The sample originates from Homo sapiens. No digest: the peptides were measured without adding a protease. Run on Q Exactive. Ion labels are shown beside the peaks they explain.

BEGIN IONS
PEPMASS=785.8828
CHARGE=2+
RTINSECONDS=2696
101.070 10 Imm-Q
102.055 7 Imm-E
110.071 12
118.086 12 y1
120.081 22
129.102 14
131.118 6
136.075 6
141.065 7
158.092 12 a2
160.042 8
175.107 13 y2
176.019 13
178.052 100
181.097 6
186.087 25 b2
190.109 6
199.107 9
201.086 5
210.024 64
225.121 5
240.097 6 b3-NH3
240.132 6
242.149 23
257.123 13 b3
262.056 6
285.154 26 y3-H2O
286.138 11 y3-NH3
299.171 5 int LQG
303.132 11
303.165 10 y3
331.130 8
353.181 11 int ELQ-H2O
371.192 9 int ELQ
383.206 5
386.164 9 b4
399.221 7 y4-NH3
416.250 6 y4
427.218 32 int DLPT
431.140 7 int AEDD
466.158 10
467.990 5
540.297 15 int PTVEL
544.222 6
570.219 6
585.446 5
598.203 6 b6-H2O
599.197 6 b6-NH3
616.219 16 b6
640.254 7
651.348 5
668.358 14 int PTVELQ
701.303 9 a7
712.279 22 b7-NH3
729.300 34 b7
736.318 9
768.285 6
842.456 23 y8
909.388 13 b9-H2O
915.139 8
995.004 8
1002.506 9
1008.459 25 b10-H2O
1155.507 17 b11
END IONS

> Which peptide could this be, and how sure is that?
NAAEDDLPTVELQGV 99%